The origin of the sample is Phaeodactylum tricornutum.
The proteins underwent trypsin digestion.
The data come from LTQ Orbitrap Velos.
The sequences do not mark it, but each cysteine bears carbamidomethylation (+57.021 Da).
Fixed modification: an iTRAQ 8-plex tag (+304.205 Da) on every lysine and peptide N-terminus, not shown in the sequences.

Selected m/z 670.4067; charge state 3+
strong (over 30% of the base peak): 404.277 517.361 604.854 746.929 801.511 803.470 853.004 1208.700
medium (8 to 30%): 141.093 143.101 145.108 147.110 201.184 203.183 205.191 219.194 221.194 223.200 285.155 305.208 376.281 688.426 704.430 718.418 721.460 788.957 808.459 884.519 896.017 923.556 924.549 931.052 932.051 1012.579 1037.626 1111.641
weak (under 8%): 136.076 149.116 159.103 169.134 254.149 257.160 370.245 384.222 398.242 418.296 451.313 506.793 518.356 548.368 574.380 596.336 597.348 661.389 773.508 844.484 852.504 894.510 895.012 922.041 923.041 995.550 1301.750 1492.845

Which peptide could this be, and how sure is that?
VIGGGLPVGAYGGRK (confidence 99%)

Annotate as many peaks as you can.
136.076 imm(Y) | 254.149 internal PVG | 285.155 internal IGGG | 376.281 a1 | 404.277 b1 | 451.313 y1 | 506.793 y7++ | 517.361 b2 | 574.380 b3 | 596.336 y9-NH3++ | 604.854 y9++ | 661.389 y10++ | 688.426 b5 | 704.430 y4-NH3 | 718.418 y12++ | 721.460 y4 | 746.929 y13++ | 801.511 b6 | 803.470 y14++ | 884.519 y5 | 995.550 y7-NH3 | 1012.579 y7 | 1111.641 y8 | 1208.700 y9 | 1492.845 y13

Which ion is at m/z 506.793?
m/z 506.793 is due to y7++, that is, the last 7 residues (GAYGGRK), charge 2+.

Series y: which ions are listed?
y1, y4, y5, y7, y8, y9, y10, y12, y13 and y14.

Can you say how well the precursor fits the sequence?
The m/z calculates to 670.4087, so the error is -3.0 ppm.